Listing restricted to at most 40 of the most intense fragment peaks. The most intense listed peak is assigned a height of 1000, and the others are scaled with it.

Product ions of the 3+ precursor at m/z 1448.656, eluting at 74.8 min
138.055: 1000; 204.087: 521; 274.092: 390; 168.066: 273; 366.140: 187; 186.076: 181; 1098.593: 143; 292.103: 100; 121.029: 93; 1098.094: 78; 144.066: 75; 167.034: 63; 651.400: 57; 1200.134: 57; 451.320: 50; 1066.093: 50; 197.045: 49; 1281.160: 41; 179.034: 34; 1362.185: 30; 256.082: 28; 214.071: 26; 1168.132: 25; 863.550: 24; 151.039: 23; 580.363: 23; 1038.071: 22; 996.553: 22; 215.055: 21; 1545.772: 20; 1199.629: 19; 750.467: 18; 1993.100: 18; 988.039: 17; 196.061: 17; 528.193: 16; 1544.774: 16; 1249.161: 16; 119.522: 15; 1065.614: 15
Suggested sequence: (tmtpro)-NM(ox)TLFSDLVAEK(tmtpro) with an N-glycan of about 2352 Da, composition not settled, 90%
Neutral mass: 4342.946 Da
Matched peaks: {"138.055": "ox HexNAc fragment", "144.066": "ox HexNAc fragment", "168.066": "ox HexNAc-2H2O", "186.076": "ox HexNAc-H2O", "204.087": "ox HexNAc", "274.092": "ox NeuAc-H2O", "292.103": "ox NeuAc", "366.140": "ox HexHexNAc", "451.320": "y1", "528.193": "ox Hex2HexNAc", "580.363": "y2", "651.400": "y3", "750.467": "y4", "863.550": "y5", "996.553": "Y0^2+", "1065.614": "y7", "1098.094": "Y1^2+", "1098.593": "Y1^2+ iso1", "1199.629": "Y2^2+"}

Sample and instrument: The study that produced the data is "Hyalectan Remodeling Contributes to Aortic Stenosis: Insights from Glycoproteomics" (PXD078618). organism=Homo sapiens. The digestion used trypsin. Setup: Orbitrap Ascend, HCD.